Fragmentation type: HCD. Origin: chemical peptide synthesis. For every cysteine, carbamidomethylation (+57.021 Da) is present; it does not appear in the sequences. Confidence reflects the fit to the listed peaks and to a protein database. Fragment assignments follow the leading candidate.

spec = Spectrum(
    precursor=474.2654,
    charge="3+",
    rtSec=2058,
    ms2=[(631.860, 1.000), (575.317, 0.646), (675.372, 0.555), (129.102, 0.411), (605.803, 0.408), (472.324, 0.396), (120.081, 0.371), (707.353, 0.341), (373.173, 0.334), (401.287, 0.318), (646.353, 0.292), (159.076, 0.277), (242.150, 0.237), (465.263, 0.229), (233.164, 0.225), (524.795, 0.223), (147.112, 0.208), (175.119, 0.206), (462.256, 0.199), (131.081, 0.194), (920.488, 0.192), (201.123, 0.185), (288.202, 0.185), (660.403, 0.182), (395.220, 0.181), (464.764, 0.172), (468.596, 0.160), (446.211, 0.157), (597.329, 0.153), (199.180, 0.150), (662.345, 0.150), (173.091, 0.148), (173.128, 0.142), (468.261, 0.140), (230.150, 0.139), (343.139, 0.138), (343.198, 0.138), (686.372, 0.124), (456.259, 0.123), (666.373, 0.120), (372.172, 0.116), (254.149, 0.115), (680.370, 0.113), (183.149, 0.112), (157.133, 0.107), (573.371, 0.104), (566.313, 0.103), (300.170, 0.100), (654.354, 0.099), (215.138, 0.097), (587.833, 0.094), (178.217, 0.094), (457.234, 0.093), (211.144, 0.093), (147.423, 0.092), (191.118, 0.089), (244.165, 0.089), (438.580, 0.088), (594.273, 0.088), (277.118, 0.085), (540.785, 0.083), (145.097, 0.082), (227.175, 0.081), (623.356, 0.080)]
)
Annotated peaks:
  175.119 y1 +R
  288.202 y2 +L
  401.287 y3 +L
  472.324 y4 +A
  573.371 y5 +T
  660.403 y6 +S
  920.488 y8 +ME
  524.795 y9²⁺ +K
  575.317 y10²⁺ +T
  631.860 y11²⁺ +L
  675.372 y12²⁺ +S
  159.076 b2 +AS
  566.313 y10-H2O²⁺
  666.373 y12-H2O²⁺
  254.149 b3-H2O
  242.150 b5-H2O²⁺
  131.081 a2
  244.165 a3
  468.261 parent-H2O³⁺
  145.097 internal TA-CO
  173.091 internal TA
  173.128 internal SL-CO
  199.180 internal LL-CO
  201.123 internal SL
  215.138 internal LT
  227.175 internal LL
  230.150 internal TK
  468.596 parent-H2O³⁺ M+1
Suggested sequence: ASLTKMESTALLR - 0.99
Mods: none; Elemental formula: C60H109N17O20S; Explained intensity: 52%; Cleavages seen: 11 of 12